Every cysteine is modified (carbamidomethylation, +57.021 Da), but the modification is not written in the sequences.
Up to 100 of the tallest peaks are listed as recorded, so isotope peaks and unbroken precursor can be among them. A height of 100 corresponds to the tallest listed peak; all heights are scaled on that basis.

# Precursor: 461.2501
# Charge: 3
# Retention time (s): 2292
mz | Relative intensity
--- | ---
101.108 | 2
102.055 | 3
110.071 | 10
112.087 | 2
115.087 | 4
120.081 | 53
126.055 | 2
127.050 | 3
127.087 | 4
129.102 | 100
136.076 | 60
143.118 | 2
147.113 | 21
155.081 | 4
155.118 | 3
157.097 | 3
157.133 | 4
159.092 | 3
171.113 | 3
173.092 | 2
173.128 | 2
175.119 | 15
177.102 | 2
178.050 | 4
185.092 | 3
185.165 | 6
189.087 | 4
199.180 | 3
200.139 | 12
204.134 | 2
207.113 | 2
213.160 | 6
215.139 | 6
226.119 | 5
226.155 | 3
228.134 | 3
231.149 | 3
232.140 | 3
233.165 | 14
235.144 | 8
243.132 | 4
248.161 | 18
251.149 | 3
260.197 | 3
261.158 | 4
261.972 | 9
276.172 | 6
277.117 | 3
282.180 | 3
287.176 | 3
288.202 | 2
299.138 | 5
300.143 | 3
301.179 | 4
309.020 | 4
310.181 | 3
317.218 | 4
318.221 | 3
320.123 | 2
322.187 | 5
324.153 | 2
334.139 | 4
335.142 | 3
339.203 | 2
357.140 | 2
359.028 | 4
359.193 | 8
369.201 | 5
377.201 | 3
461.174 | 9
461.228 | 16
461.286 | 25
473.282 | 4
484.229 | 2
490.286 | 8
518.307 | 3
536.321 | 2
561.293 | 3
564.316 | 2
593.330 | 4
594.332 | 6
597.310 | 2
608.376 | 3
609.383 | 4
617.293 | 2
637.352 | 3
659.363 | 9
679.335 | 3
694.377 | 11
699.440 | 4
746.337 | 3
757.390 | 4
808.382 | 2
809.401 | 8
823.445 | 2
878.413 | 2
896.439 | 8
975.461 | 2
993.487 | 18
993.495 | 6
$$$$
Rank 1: LFKPSN(deam)GFLETK
Assignment confidence: 99%
Modified residues: deamidation on N6 | Monoisotopic mass: 1380.7289 Da | Mass error: -0.3 ppm | Intensity explained: 44% | Observed mass: 1380.728 Da | Order not fixed by the main ion series: L1-F2
Labelled peaks: 101.108 = immonium K; 102.055 = immonium E; 120.081 = immonium F; 129.102 = y(1)-H2O; 147.113 = y(1); 233.165 = a(2); 235.144 = b(4)-NH3++; 248.161 = y(2); 261.158 = b(2); 287.176 = b(5)++; 310.181 = y(5)-H2O++; 320.123 = internal N(deam)GF; 357.140 = internal PSN(deam)G; 359.193 = y(3)-H2O; 377.201 = y(3); 490.286 = y(4); 561.293 = y(10)++; 617.293 = internal PSN(deam)GFL; 637.352 = y(5); 694.377 = y(6); 809.401 = y(7); 878.413 = y(8)-H2O; 896.439 = y(8); 975.461 = y(9)-H2O; 993.487 = y(9)

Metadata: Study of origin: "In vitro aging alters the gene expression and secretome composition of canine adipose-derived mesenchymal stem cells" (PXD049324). The biological source of the sample is Canis lupus familiaris. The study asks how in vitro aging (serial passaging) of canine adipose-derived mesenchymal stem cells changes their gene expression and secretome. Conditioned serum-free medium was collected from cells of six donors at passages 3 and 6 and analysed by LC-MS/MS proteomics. Experimental condition: strain: adipose-derived mesenchymal stem cells; material: secretome (conditioned culture medium); health: healthy donor; medium: serum-free DMEM low glucose, 48 h; extract: TCA/deoxycholate protein precipitation, trypsin digest. Protease for the digest: trypsin. The instrument was Q Exactive Plus.